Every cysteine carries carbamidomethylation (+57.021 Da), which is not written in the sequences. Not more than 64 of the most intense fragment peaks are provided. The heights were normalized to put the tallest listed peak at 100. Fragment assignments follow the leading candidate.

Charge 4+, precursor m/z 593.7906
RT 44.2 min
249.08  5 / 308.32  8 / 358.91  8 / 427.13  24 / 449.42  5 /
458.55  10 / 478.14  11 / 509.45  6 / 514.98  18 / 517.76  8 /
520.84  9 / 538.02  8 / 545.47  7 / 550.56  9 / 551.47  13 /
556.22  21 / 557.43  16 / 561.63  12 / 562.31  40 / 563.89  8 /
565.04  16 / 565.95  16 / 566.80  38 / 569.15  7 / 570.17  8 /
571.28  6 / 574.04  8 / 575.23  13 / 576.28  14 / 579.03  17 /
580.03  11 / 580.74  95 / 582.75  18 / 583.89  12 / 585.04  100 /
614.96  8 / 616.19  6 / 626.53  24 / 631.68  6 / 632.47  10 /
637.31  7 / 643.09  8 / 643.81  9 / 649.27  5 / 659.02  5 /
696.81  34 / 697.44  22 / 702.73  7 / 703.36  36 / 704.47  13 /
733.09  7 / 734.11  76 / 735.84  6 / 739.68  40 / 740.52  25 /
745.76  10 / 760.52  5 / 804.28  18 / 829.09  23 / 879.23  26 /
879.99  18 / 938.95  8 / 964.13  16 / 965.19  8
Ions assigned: 427.13 -> y4, 556.22 -> y5, 703.36 -> y6, 804.28 -> y7, 735.84 -> y12++, 829.09 -> y14++, 879.23 -> y15++, 478.14 -> b4, 308.32 -> b5++, 358.91 -> b6++, 249.08 -> b2-NH3, 704.47 -> y6 M+1
Proposed peptides:
1) HQLVHTGEK[Label:13C(6)]PFQCTFEGCGK[Label:13C(6)]: high
PTMs: a heavy SILAC label on K9 and a heavy SILAC label on K20; Formula: C90[13C]12H154N30O31S2; Calculated mass: 2371.1240 Da; Intensity explained: 18%; Bond coverage: 8 of 19; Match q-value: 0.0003; Organism: Mus musculus; Observed mass: 2371.133 Da; Stretches of unproven order: H1-V4, G7-E8, K9-C13, G17-K20

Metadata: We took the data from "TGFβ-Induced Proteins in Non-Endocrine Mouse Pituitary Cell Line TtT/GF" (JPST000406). Origin (species): Mus musculus. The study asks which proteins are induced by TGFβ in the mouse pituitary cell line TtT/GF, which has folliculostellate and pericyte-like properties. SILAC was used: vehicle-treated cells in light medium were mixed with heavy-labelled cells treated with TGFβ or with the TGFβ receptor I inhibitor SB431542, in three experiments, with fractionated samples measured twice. The sample: strain: TtT/GF; material: cultured cells; silac mix: vehicle (light) and SB431542 TGFβ receptor I inhibitor (heavy); fraction: fraction 14. Digestion enzyme: trypsin. Instrument: LTQ Orbitrap. Fragment m/z values are accurate only to about 0.5.